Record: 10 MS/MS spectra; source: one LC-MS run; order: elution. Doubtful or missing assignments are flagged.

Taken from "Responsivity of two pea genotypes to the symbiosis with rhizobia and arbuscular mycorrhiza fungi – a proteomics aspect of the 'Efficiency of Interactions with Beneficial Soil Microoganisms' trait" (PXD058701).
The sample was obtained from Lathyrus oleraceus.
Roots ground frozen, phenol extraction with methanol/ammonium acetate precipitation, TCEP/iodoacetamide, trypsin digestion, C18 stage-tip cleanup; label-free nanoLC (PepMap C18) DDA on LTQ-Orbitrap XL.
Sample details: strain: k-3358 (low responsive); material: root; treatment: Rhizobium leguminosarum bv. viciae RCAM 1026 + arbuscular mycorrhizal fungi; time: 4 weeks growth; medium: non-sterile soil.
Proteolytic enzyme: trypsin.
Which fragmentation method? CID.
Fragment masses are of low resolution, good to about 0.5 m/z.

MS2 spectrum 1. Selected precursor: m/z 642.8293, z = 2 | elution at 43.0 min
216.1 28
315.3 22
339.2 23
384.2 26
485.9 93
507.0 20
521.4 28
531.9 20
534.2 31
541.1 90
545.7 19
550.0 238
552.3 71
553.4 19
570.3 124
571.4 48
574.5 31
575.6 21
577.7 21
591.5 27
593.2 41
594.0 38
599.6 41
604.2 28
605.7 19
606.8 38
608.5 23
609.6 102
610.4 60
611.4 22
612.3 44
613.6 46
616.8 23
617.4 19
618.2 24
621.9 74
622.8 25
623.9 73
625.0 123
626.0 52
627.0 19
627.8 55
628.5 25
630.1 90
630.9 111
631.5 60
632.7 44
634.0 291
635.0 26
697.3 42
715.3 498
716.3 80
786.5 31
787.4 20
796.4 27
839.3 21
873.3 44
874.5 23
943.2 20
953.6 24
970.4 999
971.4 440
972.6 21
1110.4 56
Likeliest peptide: VSKPSAPPSSGDR - 0.99
Modifications: none | Calculated mass: 1283.6470 Da | Error: -2.3 ppm | Bonds covered: 6 of 12 | Residues whose order the peaks leave open: V1-S2, S5-A6, P8-D12
Fragment annotation: 618.2 is y6, 715.3 is y7, 873.3 is y9, 970.4 is y10, 485.9 is y10^2, 550.0 is y11^2, 570.3 is b6, 1110.4 is b12, 697.3 is y7-18, 552.3 is b6-18, 384.2 is a4, 634.0 is parent-18^2, 571.4 is b6 13C, 716.3 is y7 13C, 874.5 is y9 13C, 971.4 is y10 13C

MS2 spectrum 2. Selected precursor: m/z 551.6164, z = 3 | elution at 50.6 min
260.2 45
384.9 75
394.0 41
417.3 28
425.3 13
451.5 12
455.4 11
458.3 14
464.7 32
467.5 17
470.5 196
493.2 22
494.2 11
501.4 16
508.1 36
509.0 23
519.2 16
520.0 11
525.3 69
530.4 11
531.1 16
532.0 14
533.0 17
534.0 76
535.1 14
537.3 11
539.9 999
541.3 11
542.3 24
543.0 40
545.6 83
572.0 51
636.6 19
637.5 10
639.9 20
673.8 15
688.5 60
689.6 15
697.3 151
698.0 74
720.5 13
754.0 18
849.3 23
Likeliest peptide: EDHEKIDQIKQNR - 0.90
Modifications: none | Calculated mass: 1651.8278 Da | Error: -0.3 ppm | Bonds covered: 5 of 12 | Residues whose order the peaks leave open: E1-D2, H3-E4, I6-D7, Q8-K10, Q11-R13
Fragment annotation: 417.3 is y3, 394.0 is y6^2, 508.1 is y8^2, 572.0 is y9^2, 470.5 is y11^3, 493.2 is b4-18, 849.3 is b7-18

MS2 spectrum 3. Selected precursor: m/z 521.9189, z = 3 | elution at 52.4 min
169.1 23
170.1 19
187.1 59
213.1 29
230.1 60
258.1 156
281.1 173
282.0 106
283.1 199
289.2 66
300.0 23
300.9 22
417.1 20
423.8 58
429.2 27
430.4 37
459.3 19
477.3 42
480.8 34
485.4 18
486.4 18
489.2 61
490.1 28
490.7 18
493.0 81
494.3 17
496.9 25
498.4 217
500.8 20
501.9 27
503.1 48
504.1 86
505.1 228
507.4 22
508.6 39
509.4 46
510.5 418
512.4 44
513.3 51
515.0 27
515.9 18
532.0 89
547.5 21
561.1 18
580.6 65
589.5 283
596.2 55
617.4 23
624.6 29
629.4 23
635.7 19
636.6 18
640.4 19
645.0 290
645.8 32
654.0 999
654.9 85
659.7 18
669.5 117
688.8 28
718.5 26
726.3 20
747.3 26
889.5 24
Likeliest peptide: AWEDSEKTKAENR - 0.99
Modifications: none | Calculated mass: 1562.7325 Da | Error: +1.5 ppm | Bonds covered: 8 of 12 | Residues whose order the peaks leave open: S5-E6, K7-T8, A10-E11, N12-R13
Fragment annotation: 289.2 is y2, 489.2 is y4, 617.4 is y5, 283.1 is y7^3, 532.0 is y9^2, 589.5 is y10^2, 654.0 is y11^2, 498.4 is y12^3, 258.1 is b2, 645.0 is y11-18^2, 230.1 is a2

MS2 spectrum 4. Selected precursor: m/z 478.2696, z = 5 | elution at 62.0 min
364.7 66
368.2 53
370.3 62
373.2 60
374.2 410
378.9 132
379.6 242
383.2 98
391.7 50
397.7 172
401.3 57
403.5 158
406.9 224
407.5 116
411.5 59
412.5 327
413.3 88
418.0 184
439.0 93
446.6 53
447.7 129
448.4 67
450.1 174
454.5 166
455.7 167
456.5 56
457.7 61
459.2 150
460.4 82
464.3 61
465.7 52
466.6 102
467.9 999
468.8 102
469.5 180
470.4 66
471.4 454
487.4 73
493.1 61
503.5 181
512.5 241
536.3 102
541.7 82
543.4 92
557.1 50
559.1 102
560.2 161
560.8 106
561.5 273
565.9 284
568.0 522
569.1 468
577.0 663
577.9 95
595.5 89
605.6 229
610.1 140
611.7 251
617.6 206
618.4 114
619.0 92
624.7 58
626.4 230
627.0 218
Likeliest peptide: KVAEKPKEPEVEEEAPKPKPK - 0.85
Modifications: none | Calculated mass: 2386.3108 Da | Error: +0.4 ppm | Bonds covered: 2 of 20 | Residues whose order the peaks leave open: K1-E10, E12-K21
Fragment annotation: 577.0 is y10^2, 626.4 is y11^2

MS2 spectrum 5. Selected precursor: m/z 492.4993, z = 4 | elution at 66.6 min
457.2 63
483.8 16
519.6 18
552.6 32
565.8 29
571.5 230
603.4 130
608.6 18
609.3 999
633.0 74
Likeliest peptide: AALGVHDSAYENHNKVNK - 0.90
Modifications: none | Calculated mass: 1965.9657 Da | Error: +1.2 ppm | Bonds covered: 3 of 17 | Residues whose order the peaks leave open: A2-L3, V5-K18
Fragment annotation: 552.6 is y14^3, 571.5 is y15^3, 633.0 is y17^3, 603.4 is y16-17^3 or y16-18^3, 609.3 is y10^2 or y16^3

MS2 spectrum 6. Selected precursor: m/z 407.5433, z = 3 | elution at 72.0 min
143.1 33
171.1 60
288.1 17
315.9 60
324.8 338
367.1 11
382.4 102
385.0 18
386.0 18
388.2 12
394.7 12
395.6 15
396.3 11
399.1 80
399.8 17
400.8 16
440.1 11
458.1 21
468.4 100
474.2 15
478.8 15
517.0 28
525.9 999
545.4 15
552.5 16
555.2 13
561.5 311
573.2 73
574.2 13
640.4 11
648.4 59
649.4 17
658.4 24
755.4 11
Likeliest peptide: VADGDDPYIKK - 0.50; VADGDDPYLKK - 0.50
Fragment annotation, taking the likeliest candidate: 648.4 is y5, 324.8 is y5^2, 382.4 is y6^2, 468.4 is y8^2, 525.9 is y9^2, 561.5 is y10^2, 171.1 is b2, 458.1 is b5, 573.2 is b6, 315.9 is y5-18^2, 143.1 is a2, 574.2 is b6 13C, 649.4 is y5 13C

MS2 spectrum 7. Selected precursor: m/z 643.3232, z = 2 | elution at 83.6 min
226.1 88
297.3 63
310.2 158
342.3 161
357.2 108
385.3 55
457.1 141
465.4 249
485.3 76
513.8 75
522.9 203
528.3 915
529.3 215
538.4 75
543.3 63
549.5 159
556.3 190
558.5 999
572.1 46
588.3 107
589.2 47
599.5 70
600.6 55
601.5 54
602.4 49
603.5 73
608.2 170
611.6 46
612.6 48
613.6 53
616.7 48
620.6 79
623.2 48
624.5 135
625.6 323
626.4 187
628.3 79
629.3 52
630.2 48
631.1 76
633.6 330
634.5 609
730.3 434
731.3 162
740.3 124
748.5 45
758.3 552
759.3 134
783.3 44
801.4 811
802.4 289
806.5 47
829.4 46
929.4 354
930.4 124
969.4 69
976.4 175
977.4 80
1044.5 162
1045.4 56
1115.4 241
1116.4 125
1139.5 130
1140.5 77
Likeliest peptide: AVADKASDAFYK - 0.99
Modifications: none | Calculated mass: 1284.6350 Da | Error: -2.5 ppm | Bonds covered: 9 of 11 | Residues whose order the peaks leave open: A1-V2, S7-D8
Fragment annotation: 310.2 is y2, 457.1 is y3, 528.3 is y4, 730.3 is y6, 801.4 is y7, 929.4 is y8, 465.4 is y8^2, 1044.5 is y9, 522.9 is y9^2, 1115.4 is y10, 558.5 is y10^2, 357.2 is b4, 485.3 is b5, 556.3 is b6, 758.3 is b8, 829.4 is b9, 976.4 is b10, 1139.5 is b11, 783.3 is y7-18, 538.4 is b6-18, 740.3 is b8-18, 634.5 is parent-18^2, 529.3 is y4 13C, 731.3 is y6 13C, 759.3 is b8 13C, 802.4 is y7 13C, 930.4 is y8 13C, 977.4 is b10 13C, 1045.4 is y9 13C, 1116.4 is y10 13C, 1140.5 is b11 13C

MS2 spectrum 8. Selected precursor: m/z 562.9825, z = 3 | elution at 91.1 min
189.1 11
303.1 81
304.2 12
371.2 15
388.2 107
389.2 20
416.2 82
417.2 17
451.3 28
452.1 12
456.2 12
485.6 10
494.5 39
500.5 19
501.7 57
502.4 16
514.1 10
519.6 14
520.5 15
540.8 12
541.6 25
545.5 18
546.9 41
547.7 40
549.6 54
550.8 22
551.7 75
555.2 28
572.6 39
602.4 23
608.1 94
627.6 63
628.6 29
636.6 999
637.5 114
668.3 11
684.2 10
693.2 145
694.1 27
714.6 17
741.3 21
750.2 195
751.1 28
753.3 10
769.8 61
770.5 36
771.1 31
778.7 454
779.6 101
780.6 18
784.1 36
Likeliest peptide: MGNIGVLTGNKGEIRK - 0.99
Modifications: none | Calculated mass: 1685.9247 Da | Error: +0.6 ppm | Bonds covered: 7 of 15 | Residues whose order the peaks leave open: N3-G5, V6-L7, G9-K11, G12-R15
Fragment annotation: 602.4 is y5, 451.3 is y8^2, 501.7 is y9^2, 608.1 is y11^2, 750.2 is y14^2, 778.7 is y15^2, 771.1 is b15^2, 555.2 is b6-17, 388.2 is a4, 303.1 is b3 or y2, 416.2 is y3 or b4, 636.6 is y12^2 or b13^2, 693.2 is y13^2 or b14^2

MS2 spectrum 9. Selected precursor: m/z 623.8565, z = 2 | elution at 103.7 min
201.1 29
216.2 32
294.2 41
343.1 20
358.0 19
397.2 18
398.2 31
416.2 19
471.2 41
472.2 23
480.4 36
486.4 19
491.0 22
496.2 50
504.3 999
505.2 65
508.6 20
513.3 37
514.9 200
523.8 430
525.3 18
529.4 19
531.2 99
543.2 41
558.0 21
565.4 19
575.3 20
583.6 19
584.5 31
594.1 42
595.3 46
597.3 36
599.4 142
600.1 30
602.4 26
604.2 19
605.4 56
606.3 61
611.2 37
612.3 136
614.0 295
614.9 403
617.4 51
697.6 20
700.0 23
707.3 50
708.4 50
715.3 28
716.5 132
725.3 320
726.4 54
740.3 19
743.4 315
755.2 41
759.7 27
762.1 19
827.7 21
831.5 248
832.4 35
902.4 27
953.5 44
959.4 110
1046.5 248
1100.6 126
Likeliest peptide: SLSQDVIPLFK - 0.99
Modifications: none | Calculated mass: 1245.6969 Da | Error: +1.2 ppm | Bonds covered: 8 of 10 | Residues whose order the peaks leave open: S1-L2, P8-L9
Fragment annotation: 294.2 is y2, 504.3 is y4, 617.4 is y5, 716.5 is y6, 831.5 is y7, 959.4 is y8, 480.4 is y8^2, 1046.5 is y9, 523.8 is y9^2, 201.1 is b2, 416.2 is b4, 531.2 is b5, 743.4 is b7, 953.5 is b9, 1100.6 is b10, 599.4 is y5-18, 514.9 is y9-18^2, 398.2 is b4-18, 513.3 is b5-18, 612.3 is b6-18, 725.3 is b7-18, 602.4 is a6, 614.9 is parent-18^2, 505.2 is y4 13C, 832.4 is y7 13C

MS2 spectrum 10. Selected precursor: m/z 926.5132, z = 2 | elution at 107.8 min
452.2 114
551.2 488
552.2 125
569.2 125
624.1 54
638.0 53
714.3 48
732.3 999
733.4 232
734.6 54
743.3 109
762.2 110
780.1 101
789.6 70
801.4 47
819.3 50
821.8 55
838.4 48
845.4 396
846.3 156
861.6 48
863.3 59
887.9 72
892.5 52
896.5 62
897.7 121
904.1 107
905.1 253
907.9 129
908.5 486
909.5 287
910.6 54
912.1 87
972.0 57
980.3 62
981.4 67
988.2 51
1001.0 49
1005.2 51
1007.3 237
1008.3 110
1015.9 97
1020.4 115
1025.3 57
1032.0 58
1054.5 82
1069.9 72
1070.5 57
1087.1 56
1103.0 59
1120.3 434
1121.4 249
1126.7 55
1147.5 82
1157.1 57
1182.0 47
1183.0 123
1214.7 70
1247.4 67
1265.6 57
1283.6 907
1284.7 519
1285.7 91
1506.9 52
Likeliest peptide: [Acetyl]-AAALTVPEIVLPSSTGQR - 0.60
Fragment annotation: 732.3 is y7, 845.4 is y8, 1283.6 is y12, 569.2 is b6, 908.5 is b9, 714.3 is y7-18, 1265.6 is y12-18, 452.2 is b5-18, 551.2 is b6-18, 552.2 is b6-18 13C, 733.4 is y7 13C, 846.3 is y8 13C, 909.5 is b9 13C, 1284.7 is y12 13C